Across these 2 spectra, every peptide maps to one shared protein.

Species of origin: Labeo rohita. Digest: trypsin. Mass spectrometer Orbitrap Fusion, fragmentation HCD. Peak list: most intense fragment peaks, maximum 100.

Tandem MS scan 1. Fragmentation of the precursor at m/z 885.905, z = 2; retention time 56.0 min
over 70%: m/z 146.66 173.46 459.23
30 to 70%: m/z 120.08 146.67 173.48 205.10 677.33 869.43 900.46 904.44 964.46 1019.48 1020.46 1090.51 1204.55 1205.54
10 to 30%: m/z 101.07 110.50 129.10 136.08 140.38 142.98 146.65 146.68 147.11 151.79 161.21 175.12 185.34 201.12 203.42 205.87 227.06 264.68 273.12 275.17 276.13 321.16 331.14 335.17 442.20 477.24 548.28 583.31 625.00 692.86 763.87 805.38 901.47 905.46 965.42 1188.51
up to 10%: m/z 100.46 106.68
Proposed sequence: FGASGFNADVQEAW(+15.99)QK
P(correct): 90%
Peaks accounted for: {"147.11": "y1 +K", "275.17": "y2 +Q", "477.24": "y3 +W(+15.99)", "548.28": "y4 +A", "677.33": "y5 +E", "805.38": "y6 +Q", "904.44": "y7 +V", "1019.48": "y8 +D", "1090.51": "y9 +A", "1204.55": "y10 +N", "205.10": "b2 +FG", "276.13": "b3 +A", "129.10": "y1-H2O", "459.23": "y3-H2O", "273.12": "internal GASG", "101.07": "immonium Q", "120.08": "immonium F"}

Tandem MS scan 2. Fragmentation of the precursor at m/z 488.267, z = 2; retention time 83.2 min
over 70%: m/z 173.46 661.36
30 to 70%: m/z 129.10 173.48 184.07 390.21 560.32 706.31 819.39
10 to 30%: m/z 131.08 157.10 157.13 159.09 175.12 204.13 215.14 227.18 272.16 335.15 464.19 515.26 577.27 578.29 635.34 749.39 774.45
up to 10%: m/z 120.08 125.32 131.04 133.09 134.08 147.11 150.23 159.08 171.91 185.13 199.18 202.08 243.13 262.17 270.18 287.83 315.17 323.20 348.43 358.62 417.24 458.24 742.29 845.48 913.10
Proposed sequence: (+43.01)-SAITGLWGK
P(correct): 90%
Peaks accounted for: {"147.11": "y1 +K", "204.13": "y2 +G", "390.21": "y3 +W", "560.32": "y5 +GL", "661.36": "y6 +T", "774.45": "y7 +I", "845.48": "y8 +A", "131.04": "b1 +(+43.01)-S", "202.08": "b2 +A", "315.17": "b3 +I", "129.10": "y1-H2O", "184.07": "b2-H2O", "272.16": "internal ITG", "458.24": "internal TGLW", "159.09": "immonium W"}

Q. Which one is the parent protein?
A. Hemoglobin subunit beta-like protein (ROHU_017594, A0A498MT06).

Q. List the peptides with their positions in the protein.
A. SAITGLWGK (10-18), FGASGFNADVQEAWQK (119-134).

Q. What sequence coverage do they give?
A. Covered residues: 25/148 (17%).